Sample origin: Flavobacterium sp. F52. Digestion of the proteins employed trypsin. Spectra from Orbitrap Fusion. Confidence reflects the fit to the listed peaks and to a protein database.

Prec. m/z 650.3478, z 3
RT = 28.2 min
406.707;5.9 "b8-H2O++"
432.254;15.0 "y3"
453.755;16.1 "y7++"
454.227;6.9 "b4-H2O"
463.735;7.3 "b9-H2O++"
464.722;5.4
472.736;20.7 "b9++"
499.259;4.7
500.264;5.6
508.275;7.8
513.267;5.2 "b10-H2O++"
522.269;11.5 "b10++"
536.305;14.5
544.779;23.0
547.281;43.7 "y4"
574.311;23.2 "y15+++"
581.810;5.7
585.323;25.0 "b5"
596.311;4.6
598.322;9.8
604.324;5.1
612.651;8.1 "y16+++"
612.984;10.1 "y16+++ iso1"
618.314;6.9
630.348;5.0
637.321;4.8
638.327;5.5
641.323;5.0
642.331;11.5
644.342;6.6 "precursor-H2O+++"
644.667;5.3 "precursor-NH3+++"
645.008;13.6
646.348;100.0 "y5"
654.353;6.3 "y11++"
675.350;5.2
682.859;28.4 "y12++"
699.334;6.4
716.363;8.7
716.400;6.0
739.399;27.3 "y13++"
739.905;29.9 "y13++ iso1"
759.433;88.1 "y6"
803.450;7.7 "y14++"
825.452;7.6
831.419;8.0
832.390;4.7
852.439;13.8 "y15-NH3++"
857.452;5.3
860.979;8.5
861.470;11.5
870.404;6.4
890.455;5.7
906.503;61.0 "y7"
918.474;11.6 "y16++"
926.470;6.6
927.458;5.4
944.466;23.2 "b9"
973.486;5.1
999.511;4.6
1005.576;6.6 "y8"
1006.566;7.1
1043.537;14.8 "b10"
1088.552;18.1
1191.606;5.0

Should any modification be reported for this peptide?
No, nothing to report.

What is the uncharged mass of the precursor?
Result 1948.022 Da; calc: (m/z − 1.00728) × 3.

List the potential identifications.
LDDKLGTSNVFIVDKER, probability 99%